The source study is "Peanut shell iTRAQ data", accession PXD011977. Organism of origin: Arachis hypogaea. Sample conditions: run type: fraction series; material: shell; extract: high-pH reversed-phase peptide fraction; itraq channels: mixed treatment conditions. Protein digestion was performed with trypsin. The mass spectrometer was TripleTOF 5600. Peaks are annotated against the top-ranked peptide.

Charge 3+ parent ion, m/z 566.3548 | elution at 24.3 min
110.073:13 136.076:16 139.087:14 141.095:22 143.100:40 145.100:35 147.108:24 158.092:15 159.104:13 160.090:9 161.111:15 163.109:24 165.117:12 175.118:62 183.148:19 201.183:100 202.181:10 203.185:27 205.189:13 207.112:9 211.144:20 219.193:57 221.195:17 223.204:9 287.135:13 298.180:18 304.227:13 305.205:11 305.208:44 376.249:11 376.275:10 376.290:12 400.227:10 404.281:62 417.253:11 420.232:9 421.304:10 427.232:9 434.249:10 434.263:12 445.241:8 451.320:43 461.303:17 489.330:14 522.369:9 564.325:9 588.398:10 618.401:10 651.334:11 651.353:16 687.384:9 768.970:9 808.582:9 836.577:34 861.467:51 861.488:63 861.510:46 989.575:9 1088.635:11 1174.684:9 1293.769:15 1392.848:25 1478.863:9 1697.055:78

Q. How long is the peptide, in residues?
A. 9 residues in total.

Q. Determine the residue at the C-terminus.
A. R, that is, arginine.

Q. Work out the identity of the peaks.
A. y1 +R at 175.118, y3 +LE at 417.253, y4 +F at 564.325, y5 +S at 651.353, y7 +PL at 861.488, y8 +K(itraq8) at 1293.769, b1 +(itraq8)-V at 404.281, b2 +K(itraq8) at 836.577, y1-NH3 at 158.092, y2-NH3 at 287.135, a1 at 376.290, a2 at 808.582, p at 1697.055

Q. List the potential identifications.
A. (itraq8)-VK(itraq8)PLSFLER 99%

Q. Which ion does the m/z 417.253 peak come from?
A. The m/z 417.253 peak is y3, meaning the last 3 residues (LER), charge 1+.